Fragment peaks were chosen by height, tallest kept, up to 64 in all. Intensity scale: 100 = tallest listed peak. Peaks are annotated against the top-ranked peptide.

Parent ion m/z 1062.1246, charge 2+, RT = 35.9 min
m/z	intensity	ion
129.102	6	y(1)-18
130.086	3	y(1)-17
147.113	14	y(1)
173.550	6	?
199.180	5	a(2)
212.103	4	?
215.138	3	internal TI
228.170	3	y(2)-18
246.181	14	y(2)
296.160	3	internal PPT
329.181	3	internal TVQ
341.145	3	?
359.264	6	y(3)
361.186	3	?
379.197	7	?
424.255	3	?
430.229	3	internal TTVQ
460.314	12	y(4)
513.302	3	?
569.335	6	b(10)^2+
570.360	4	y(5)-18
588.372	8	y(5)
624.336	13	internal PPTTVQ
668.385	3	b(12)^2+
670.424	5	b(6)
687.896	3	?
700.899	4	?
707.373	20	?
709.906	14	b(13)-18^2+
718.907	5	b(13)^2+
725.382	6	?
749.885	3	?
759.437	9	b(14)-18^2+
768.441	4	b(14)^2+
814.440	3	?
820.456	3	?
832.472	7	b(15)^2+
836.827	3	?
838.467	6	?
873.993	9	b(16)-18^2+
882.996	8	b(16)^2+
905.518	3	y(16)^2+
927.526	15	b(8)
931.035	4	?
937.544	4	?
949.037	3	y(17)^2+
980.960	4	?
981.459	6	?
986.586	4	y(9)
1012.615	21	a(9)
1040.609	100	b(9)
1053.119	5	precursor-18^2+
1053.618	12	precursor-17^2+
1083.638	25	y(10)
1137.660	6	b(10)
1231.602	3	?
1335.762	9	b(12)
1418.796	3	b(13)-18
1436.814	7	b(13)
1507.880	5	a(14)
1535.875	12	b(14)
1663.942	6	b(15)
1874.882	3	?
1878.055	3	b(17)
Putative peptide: LISSLREQLPPTTVQTIVK
Match probability: 99%
Modified residues: none
Chemical formula: C95H167N25O29
Monoisotopic mass: 2122.2362 Da
Bonds covered: 13 of 18
Protein: Kinesin-like protein KIF1C (KIF1C, O43896)
Location: 691-709
Taxon: Homo sapiens
Neutral mass: 2122.235 Da
Order not fixed by the main ion series: S4-R6, E7-Q8, P11-T12

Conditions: The protein sample was treated with trypsin for digestion. Mass spectrometer used: Orbitrap Fusion.